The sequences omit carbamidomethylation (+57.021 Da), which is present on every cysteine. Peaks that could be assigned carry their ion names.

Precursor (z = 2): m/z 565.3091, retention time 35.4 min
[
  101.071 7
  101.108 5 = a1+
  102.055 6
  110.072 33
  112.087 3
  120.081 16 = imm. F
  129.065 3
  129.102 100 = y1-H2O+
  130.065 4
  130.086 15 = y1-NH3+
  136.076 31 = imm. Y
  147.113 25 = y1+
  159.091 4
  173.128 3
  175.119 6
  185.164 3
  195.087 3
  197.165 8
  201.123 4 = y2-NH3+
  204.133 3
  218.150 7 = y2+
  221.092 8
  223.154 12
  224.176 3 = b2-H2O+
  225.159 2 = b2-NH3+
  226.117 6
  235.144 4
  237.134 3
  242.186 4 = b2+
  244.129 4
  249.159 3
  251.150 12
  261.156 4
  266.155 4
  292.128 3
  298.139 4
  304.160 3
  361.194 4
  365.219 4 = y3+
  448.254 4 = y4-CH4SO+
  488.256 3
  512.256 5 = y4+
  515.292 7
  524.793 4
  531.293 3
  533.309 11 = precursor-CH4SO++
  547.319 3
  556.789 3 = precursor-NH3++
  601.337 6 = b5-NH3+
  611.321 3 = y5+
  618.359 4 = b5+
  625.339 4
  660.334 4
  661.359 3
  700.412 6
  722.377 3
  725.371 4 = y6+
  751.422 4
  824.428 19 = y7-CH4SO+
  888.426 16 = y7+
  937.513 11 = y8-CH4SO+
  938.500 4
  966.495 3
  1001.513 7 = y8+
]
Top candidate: KLYNVM[Oxidation]FAK - 0.99
PTMs: oxidation on M6 | Formula: C53H84N12O13S | Monoisotopic mass: 1128.6002 Da | Intensity explained: 60% | Backbone bonds with an ion: 8 of 8 | Protein match: A-kinase anchor protein 3 (AKAP3, O75969) | Location: 380-388 | Taxon: Homo sapiens | Observed mass: 1128.604 Da

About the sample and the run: Material from Homo sapiens was analysed. The proteins underwent trypsin digestion. Fragmentation used: HCD.